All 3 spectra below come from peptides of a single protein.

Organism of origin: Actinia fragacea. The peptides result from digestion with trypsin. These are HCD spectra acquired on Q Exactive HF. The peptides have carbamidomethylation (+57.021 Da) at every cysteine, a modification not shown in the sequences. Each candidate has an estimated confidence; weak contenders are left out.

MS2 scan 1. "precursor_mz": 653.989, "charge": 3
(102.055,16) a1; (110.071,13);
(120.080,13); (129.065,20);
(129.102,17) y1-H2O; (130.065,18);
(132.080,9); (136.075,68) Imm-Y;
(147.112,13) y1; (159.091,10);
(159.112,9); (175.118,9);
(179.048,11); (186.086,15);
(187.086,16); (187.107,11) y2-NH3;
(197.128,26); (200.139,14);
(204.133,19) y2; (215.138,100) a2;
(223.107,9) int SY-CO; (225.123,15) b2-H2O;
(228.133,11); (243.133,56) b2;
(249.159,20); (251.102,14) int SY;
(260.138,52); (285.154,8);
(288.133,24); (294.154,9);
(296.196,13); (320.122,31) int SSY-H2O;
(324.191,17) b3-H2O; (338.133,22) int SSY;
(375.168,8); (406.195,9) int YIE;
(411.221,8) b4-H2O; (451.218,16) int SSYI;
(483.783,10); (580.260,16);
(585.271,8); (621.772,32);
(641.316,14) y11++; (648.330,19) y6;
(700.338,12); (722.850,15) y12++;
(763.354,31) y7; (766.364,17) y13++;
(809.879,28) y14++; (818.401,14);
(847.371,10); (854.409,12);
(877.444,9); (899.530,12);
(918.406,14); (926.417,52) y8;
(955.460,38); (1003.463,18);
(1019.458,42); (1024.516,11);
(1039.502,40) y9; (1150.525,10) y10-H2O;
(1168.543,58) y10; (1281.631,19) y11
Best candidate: ELVSSYIELYDSNKDGK
Confidence: confident
Likely co-fragmented peptide: TWTAM(ox)NTYFR, charge 2, m/z 653.80; its peaks: y1 at 175.118, b2 at 288.133, y5 at 700.338, y6 at 847.371, y7 at 918.406, y8 at 1019.458

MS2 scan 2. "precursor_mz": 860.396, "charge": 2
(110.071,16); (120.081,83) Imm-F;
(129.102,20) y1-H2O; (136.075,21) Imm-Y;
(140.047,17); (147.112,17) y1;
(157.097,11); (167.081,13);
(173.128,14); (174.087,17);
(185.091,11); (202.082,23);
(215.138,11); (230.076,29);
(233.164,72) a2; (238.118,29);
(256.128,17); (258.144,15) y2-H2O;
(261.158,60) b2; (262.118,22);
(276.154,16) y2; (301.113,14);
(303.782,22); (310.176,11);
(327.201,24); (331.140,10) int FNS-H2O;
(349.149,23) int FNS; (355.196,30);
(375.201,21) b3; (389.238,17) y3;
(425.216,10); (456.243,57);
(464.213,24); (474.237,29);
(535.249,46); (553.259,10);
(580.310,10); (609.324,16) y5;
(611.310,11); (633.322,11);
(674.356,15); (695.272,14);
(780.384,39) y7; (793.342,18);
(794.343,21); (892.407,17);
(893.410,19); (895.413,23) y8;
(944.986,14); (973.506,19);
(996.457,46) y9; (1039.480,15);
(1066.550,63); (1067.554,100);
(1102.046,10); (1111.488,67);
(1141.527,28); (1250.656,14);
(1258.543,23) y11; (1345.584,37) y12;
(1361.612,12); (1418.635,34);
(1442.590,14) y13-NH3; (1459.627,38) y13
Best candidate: IFNSFDTDGNGYIEK
Confidence: confident

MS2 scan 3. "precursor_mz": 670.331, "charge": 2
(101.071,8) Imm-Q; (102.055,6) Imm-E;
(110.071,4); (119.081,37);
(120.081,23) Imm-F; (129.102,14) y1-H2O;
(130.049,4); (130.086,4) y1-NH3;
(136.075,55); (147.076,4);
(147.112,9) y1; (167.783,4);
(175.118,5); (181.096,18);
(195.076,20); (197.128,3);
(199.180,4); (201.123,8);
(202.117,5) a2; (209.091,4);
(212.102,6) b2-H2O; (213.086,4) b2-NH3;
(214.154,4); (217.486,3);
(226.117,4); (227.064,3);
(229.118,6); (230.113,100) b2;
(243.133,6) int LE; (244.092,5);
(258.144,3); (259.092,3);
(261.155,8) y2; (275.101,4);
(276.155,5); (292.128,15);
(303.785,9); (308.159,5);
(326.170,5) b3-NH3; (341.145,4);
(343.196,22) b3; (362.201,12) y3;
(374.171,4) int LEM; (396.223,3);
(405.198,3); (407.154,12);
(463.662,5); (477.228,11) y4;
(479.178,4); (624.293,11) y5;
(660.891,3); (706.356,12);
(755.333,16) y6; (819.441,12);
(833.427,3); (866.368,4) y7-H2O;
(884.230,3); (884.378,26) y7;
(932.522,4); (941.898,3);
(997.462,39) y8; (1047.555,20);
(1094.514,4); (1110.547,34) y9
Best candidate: TQILEMFDTNK
Confidence: confident

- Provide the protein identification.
  Calbindin-32-like isoform X1 (LOC116306424, A0A6P8J2P9, Actinia tenebrosa).

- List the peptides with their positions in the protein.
  IFNSFDTDGNGYIEK (19-33), ELVSSYIELYDSNKDGK (149-165), TQILEMFDTNK (243-253).

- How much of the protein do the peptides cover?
  That is 43 of 269 residues, so 16%.